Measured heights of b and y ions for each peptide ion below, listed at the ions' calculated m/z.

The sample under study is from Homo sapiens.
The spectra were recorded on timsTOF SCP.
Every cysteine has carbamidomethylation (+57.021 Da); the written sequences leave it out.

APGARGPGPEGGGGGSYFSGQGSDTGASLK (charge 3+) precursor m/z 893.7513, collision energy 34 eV
260.197 / 0.634 [y2], 475.287 / 1.000 [y5], 576.335 / 0.650 [y6], 588.281 / 0.488 [b15²⁺], 627.802 / 0.073 [y13²⁺]
713.329 / 0.854 [b17²⁺], 778.394 / 0.317 [y8], 786.863 / 0.780 [b18²⁺], 830.379 / 0.569 [b19²⁺], 835.416 / 0.423 [y9]
895.403 / 0.659 [y20²⁺], 922.919 / 0.659 [b21²⁺], 951.430 / 0.789 [b22²⁺], 963.474 / 0.667 [y10], 1020.496 / 0.471 [y11]
1107.528 / 0.545 [y12], 1256.078 / 0.748 [y28²⁺]

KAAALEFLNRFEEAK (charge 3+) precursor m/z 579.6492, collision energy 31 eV
271.176 / 0.535 [b3], 347.193 / 0.312 [y3], 557.822 / 0.701 [b10²⁺], 577.304 / 0.611 [y9²⁺], 584.340 / 0.669 [b6]
641.825 / 0.357 [y10²⁺], 695.878 / 0.809 [b12²⁺], 698.367 / 1.000 [y11²⁺], 733.886 / 0.650 [y12²⁺], 760.399 / 0.783 [b13²⁺]
769.404 / 0.465 [y13²⁺], 795.917 / 0.140 [b14²⁺], 804.923 / 0.630 [y14²⁺], 844.493 / 0.427 [b8], 893.448 / 0.344 [y7]
1006.532 / 0.293 [y8], 1282.643 / 0.452 [y10]

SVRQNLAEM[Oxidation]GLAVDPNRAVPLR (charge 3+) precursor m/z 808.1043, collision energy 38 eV
461.783 / 1.000 [y8²⁺], 471.267 / 0.451 [b4], 643.830 / 0.750 [b12²⁺], 750.877 / 0.268 [b14²⁺], 898.474 / 0.134 [b8]
922.558 / 0.366 [y8], 1040.552 / 0.402 [y19²⁺], 1045.510 / 0.360 [b9], 1124.597 / 0.488 [b21²⁺]

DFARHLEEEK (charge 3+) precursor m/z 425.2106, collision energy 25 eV
263.103 / 0.235 [b2], 276.155 / 0.352 [y2], 314.154 / 0.133 [b5²⁺], 370.696 / 0.450 [b6²⁺], 405.198 / 0.311 [y3]
435.217 / 0.474 [b7²⁺], 470.746 / 0.061 [y7²⁺], 490.241 / 0.666 [b4], 499.738 / 0.369 [b8²⁺], 506.265 / 1.000 [y8²⁺]
534.241 / 0.307 [y4], 564.259 / 0.485 [b9²⁺], 579.799 / 0.911 [y9²⁺], 627.300 / 0.427 [b5], 647.325 / 0.423 [y5]
740.384 / 0.283 [b6], 784.384 / 0.246 [y6], 869.426 / 0.259 [b7]

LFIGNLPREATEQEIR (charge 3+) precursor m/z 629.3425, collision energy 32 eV
261.160 / 0.349 [b2], 288.203 / 0.502 [y2], 545.304 / 0.263 [y4], 545.308 / 0.271 [b5], 614.818 / 0.491 [y10²⁺]
658.392 / 0.228 [b6], 674.347 / 0.324 [y5], 728.381 / 0.324 [y12²⁺], 756.892 / 0.918 [y13²⁺], 813.434 / 1.000 [y14²⁺]
846.432 / 0.317 [y7], 886.968 / 0.345 [y15²⁺]

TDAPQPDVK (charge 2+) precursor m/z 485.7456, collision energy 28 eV
217.082 / 0.505 [b2], 246.181 / 0.561 [y2], 288.119 / 0.558 [b3], 361.208 / 0.239 [y3], 385.172 / 0.214 [b4]
458.261 / 0.527 [y4], 513.230 / 0.250 [b5], 586.320 / 0.168 [y5], 683.372 / 1.000 [y6], 725.310 / 0.085 [b7]
754.409 / 0.401 [y7], 869.436 / 0.250 [y8]